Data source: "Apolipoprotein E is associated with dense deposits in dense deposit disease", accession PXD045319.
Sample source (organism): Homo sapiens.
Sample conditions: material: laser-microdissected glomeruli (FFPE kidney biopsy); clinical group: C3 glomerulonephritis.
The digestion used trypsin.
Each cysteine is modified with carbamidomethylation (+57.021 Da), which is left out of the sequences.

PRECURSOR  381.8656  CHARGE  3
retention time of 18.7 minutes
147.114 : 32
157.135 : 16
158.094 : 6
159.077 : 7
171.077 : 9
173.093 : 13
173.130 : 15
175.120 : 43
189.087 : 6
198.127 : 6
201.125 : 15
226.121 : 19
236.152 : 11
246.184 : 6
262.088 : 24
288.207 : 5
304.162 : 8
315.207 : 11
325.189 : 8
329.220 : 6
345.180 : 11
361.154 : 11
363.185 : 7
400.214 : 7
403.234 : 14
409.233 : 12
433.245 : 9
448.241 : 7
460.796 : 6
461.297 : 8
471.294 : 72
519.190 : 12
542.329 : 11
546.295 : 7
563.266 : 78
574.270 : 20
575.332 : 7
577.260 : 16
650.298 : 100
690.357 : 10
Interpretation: TKDPCAPQVK (confident)
Modified residues: only the fixed ones
Monoisotopic mass: 1142.5754 Da
Precursor error: -0.4 ppm
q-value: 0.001
From protein: Small proline-rich protein 4 (SPRR4, Q96PI1)
Residues: 42-51
Assigned peaks:
mz,ion
147.114,y1+
246.184,y2+
471.294,y4+
236.152,y4++
542.329,y5+
400.214,y7++
345.180,b3+
173.093,b3++
325.189,internal-PQV